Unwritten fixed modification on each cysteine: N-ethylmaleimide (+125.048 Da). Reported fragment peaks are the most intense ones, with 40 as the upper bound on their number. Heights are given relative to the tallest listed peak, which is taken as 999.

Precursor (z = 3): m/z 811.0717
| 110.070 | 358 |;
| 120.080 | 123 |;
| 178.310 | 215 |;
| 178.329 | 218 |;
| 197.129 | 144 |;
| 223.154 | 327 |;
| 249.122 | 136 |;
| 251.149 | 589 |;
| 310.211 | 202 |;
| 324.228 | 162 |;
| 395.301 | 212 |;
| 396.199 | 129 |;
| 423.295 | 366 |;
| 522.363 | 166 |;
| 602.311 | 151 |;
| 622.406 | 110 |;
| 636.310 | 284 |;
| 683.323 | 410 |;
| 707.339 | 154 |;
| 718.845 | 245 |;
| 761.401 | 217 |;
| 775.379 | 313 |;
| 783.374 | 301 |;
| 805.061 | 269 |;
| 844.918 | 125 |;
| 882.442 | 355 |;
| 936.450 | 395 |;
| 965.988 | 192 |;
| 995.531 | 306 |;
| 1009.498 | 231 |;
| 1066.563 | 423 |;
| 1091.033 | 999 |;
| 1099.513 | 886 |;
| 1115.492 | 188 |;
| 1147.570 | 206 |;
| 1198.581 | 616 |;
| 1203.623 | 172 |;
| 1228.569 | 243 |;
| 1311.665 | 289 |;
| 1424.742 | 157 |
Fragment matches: y19++ (1091.033), b2+ (251.149), y9+ (1066.563), b12++ (683.323), H immonium (110.070), y7+ (882.442), a2+ (223.154), b14++ (775.379), y8+ (995.531), y6+ (783.374), y5+ (636.310), prec-H2O+++ (805.061), b13++ (718.845), b11+ (1228.569), y18++ (1009.498), y20++ (1147.570), y17++ (965.988), b10+ (1115.492), y10+ (1203.623), y10++ (602.311), b3-H2O+ (396.199), y15++ (844.918), F immonium (120.080)
Sequences that fit:
#1 HLYSLEAGDEIHALVFSPNRY (confidence 99%)
Modifications: none | Error: -1.5 ppm | Matched intensity: 60% | Backbone bonds with an ion: 12 of 20 | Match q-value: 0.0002 | Specificity: one end was not made by the enzyme

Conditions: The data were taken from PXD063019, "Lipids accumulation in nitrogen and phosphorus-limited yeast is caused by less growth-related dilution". The study covers Yarrowia lipolytica and Rhodotorula toruloides. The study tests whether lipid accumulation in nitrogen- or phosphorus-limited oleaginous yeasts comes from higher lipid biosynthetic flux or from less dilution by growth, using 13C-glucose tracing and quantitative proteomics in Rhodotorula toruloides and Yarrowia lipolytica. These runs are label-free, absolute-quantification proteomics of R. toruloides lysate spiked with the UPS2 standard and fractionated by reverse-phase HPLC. Sample conditions: strain: IFO0880; material: cells; method: label-free data-dependent acquisition, Orbitrap Fusion Lumos. enzyme=trypsin. Fragmentation used: HCD.